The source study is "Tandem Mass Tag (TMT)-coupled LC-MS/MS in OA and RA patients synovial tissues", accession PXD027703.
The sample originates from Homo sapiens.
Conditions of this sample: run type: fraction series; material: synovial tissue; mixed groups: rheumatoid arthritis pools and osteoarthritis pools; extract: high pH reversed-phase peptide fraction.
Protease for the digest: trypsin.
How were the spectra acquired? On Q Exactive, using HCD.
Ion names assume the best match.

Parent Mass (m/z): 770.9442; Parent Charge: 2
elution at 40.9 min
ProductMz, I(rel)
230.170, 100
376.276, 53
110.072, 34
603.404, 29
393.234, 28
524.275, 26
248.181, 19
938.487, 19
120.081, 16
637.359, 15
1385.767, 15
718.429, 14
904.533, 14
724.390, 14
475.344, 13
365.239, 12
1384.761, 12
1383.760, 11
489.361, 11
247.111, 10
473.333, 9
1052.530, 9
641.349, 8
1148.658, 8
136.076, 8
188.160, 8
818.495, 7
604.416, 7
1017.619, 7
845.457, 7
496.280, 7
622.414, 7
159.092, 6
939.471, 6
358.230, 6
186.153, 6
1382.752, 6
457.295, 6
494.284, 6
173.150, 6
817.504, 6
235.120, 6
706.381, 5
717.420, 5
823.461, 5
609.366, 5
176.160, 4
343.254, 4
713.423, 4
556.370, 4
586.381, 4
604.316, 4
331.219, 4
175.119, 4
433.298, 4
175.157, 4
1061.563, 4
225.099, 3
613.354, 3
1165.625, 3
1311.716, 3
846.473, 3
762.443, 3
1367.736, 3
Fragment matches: y1 +K[TMT6plex] (376.276); y2 +L (489.361); y3 +N (603.404); y4 +D (718.429); y5 +V (817.504); y6 +S (904.533); y7 +L (1017.619); y8 +M (1148.658); b1 +[TMT6plex]-Y (393.234); b2 +M (524.275); b3 +L (637.359); b4 +S (724.390); b5 +V (823.461); b6 +D (938.487); b7 +N (1052.530); b8 +L (1165.625); y3-NH3 (586.381); b4-H2O (706.381); a1 (365.239); a2 (496.280); a3 (609.366); Imm-Y (136.076); tag ion (230.170)
Possible sequences:
1. [TMT6plex]-YMLSVDNLK[TMT6plex] [99%]
Mods: a TMT 6/10/11-plex tag on the N-terminus and a TMT 6/10/11-plex tag on K9 | Chemical formula: C64[13C]8H119N13[15N]2O19S | Precursor mass error: +0.1 ppm | Matched intensity: 57% | Cleavages seen: 8 of 8 | From protein: Dynamin-1 (DNM1, Q05193) | Protein positions: 563-571